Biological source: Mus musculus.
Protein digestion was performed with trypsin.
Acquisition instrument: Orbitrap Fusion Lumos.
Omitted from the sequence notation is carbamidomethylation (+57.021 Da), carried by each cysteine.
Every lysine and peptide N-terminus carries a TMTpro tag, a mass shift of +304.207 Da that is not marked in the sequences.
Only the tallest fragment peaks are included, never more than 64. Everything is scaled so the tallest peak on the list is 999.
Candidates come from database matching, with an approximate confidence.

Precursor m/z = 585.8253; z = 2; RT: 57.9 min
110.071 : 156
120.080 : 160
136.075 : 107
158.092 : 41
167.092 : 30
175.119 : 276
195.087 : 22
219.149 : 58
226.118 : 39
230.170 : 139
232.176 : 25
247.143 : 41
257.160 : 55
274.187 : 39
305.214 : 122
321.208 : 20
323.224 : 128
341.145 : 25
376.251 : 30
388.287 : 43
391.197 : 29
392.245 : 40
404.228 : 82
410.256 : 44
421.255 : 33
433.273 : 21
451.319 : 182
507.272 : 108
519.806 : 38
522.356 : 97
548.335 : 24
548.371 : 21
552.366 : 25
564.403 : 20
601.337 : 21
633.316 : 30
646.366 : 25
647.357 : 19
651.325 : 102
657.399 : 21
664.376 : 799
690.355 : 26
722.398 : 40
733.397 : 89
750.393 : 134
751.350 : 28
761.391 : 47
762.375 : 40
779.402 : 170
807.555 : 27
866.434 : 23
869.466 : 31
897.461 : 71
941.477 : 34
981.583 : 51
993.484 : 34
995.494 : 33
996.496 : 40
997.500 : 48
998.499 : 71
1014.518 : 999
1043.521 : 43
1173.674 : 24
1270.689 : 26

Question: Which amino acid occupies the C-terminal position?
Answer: R (arginine).

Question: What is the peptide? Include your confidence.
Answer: {"SN[Deamidated]GSVFVR": "99%"}

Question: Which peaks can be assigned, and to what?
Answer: 664.376 (y6), 175.119 (y1), 779.402 (y7), 120.080 (immonium F), 750.393 (b5), 305.214 (cleaved tag), 507.272 (b2), 651.325 (b4), 404.228 (y3-NH3), 897.461 (b6), 219.149 (internal VF-CO), 257.160 (y2-NH3), 761.391 (y7-H2O), 247.143 (internal VF), 158.092 (y1-NH3), 392.245 (b1), 762.375 (y7-NH3), 722.398 (a5), 274.187 (y2), 421.255 (y3), 869.466 (a6), 633.316 (b4-H2O), 391.197 (internal GSVF), 646.366 (y6-H2O)

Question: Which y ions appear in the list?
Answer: y1, y2, y3, y6 and y7.

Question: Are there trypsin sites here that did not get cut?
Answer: The peptide contains none.

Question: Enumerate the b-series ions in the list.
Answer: b1, b2, b4, b5 and b6.